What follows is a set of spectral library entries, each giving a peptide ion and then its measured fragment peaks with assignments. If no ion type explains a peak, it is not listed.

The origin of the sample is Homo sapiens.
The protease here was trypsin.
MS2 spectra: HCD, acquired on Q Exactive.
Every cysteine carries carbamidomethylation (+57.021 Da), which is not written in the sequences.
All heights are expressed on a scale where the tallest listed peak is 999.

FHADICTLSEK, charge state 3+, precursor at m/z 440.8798
(110.071) 516 <imm H>
(120.081) 999 <imm F>
(129.102) 429 <y1-H2O>
(130.086) 351 <y1-NH3>
(133.043) 398 <imm C(cam)>
(147.112) 646 <y1>
(173.128) 206 <int LS-CO>
(183.112) 137 <int LS-H2O>
(201.124) 157 <int LS>
(257.140) 147 <a2>
(258.144) 265 <y2-H2O>
(276.153) 151 <y2>
(285.134) 785 <b2>
(324.128) 242 <int HAD>
(356.168) 174 <b3>
(363.186) 494 <y3>
(471.197) 772 <b4>
(476.270) 256 <y4>
(556.287) 137 <a5>
(577.316) 305 <y5>
(584.279) 213 <b5>
Conf.: 0.99